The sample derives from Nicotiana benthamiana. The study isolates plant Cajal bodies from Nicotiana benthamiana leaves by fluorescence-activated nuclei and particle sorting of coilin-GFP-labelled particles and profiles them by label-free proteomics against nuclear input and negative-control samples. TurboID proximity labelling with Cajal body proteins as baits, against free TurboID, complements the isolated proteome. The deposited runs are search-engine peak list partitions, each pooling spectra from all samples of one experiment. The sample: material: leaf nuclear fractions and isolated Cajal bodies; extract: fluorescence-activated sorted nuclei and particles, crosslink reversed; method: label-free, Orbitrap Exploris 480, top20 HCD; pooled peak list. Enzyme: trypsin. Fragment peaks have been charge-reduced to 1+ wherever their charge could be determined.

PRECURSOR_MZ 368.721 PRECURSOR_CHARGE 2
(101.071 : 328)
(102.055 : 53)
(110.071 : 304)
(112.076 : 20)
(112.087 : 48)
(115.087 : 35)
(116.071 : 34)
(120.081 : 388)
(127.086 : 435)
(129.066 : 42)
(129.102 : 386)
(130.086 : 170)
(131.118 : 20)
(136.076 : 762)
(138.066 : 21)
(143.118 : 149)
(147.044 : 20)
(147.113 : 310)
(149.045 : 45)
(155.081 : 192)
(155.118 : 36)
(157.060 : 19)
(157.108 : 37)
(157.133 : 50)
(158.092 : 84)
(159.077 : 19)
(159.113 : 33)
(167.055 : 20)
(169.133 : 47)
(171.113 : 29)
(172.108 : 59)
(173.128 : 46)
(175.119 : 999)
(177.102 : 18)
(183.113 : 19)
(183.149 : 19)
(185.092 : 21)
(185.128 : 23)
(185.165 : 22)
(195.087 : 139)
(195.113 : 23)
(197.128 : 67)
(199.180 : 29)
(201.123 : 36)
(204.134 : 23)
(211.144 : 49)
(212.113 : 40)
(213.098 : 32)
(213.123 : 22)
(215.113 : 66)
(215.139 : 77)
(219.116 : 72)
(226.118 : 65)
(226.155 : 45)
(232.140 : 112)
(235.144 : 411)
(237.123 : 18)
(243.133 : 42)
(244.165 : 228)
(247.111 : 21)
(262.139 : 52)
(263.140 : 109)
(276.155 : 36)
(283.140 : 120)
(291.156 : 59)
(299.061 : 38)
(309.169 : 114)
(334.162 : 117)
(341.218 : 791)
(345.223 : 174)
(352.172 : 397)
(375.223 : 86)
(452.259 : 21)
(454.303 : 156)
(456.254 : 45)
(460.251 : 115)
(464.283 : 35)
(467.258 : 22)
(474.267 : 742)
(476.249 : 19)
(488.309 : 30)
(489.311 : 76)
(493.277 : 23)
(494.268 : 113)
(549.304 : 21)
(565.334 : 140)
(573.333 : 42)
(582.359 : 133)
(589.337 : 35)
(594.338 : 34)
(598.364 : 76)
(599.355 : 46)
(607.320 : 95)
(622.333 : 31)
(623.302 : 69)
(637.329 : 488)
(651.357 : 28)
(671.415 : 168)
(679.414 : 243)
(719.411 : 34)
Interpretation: GPQLPPK
Chance of being right: 0.90
Other contenders: none close
Molecular formula: C34H57N9O9
Theoretical neutral mass: 735.4279 Da
Matched intensity: 31%
Backbone bonds with an ion: 6 of 6
Observed mass: 735.427 Da
Order not shown by the fragments: none
What each peak is: 101.071 (immonium Q); 127.086 (a2); 129.102 (y1-H2O); 130.086 (y1-NH3); 147.113 (y1); 155.081 (b2); 226.155 (y2-H2O); 244.165 (y2); 283.140 (b3); 341.218 (y3); 454.303 (y4); 476.249 (b5-NH3); 493.277 (b5); 565.334 (y5-NH3); 582.359 (y5); 679.414 (y6)